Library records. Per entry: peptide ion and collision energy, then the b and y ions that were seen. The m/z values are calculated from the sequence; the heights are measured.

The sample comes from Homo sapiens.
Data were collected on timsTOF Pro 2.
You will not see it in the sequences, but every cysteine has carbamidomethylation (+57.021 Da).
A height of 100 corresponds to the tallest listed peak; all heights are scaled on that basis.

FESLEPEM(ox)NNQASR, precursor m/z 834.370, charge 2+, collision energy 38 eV
277.118 -- 92 b2
364.150 -- 61 b3
477.234 -- 86 b4
575.290 -- 45 y5
606.277 -- 65 b5
689.333 -- 22 y6
836.368 -- 100 y7
1062.463 -- 47 y9
1191.506 -- 20 y10

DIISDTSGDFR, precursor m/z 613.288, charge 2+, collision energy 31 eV
229.118 -- 10 b2
322.187 -- 31 y2
342.202 -- 21 b3
429.234 -- 19 b4
437.214 -- 6 y3
494.236 -- 9 y4
544.261 -- 4 b5
581.268 -- 39 y5
645.309 -- 8 b6
682.315 -- 30 y6
797.342 -- 80 y7
884.374 -- 100 y8
997.458 -- 37 y9

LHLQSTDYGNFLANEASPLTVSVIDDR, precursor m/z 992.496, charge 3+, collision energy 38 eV
251.150 -- 32 b2
290.146 -- 55 y2
364.234 -- 32 b3
405.173 -- 32 y3
479.735 -- 26 b8++
492.293 -- 56 b4
518.257 -- 21 y4
557.809 -- 81 y10++
565.267 -- 51 b10++
601.325 -- 38 y11++
617.325 -- 24 y5
636.843 -- 21 y12++
638.801 -- 44 b11++
680.373 -- 9 b6
695.344 -- 41 b12++
701.365 -- 46 y13++
704.357 -- 100 y6
730.862 -- 41 b13++
758.386 -- 26 y14++
787.884 -- 53 b14++
793.905 -- 39 y15++
795.400 -- 35 b7
803.426 -- 36 y7
850.447 -- 39 y16++
852.405 -- 63 b15++
887.923 -- 59 b16++
904.473 -- 27 y8
931.439 -- 21 b17++
958.463 -- 11 b8
981.002 -- 30 y18++
1015.484 -- 56 b9
1036.508 -- 34 b19++
1087.032 -- 10 b20++
1114.610 -- 44 y10
1136.566 -- 17 b21++
1201.642 -- 21 y11
1272.679 -- 20 y12
1286.158 -- 33 b24++
1460.717 -- 9 b13

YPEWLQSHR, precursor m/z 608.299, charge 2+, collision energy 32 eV
261.123 -- 3 b2
312.178 -- 17 y2
390.166 -- 28 b3
399.210 -- 29 y3
527.268 -- 100 y4
576.245 -- 18 b4
640.353 -- 27 y5
689.329 -- 9 b5
817.388 -- 8 b6
826.432 -- 45 y6
955.474 -- 23 y7
1052.527 -- 22 y8

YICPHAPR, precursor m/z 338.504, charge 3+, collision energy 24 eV
240.638 -- 30 y4++
272.172 -- 81 y2
343.209 -- 100 y3
480.268 -- 32 y4
577.320 -- 14 y5

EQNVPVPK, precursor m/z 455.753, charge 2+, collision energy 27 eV
244.166 -- 34 y2
258.108 -- 32 b2
343.234 -- 40 y3
372.151 -- 42 b3
440.287 -- 100 y4
471.220 -- 25 b4
539.355 -- 37 y5
568.273 -- 28 b5
653.398 -- 31 y6
781.457 -- 31 y7